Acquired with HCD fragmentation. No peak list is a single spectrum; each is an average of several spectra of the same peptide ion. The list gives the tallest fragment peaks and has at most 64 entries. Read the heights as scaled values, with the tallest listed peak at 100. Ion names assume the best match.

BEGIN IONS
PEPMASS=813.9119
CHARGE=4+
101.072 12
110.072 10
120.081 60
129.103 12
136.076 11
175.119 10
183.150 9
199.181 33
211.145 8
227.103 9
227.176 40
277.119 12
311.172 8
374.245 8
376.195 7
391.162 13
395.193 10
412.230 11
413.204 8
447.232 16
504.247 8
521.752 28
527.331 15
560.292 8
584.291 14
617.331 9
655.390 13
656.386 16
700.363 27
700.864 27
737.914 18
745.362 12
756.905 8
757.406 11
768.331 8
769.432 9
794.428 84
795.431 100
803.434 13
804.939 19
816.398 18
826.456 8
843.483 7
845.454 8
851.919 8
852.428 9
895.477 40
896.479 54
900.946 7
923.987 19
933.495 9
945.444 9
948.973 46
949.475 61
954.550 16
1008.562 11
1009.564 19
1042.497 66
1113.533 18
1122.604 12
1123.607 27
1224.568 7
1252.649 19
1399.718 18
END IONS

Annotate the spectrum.
ion	m/z
y3+	412.230
y6+	745.362
y7+	816.398
y8+	945.444
y9+	1042.497
y9++	521.752
y10+	1113.533
b5+	527.331
b6+	655.390
b7+	769.432
b8+	826.456
b9+	954.550
b12++	656.386
b13++	737.914
b14++	803.434
y1-H2O+	129.103
y11-NH3+	1224.568
b2-NH3++	120.081
b14-H2O++	794.428
b17-H2O++	923.987
internal MTAS	391.162
Imm-Q	101.072
Imm-H	110.072
Imm-Y	136.076

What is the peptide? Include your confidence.
1. RVSAIQNGKPIFYMTASFQAPEAGFEHQK (confidence 0.99)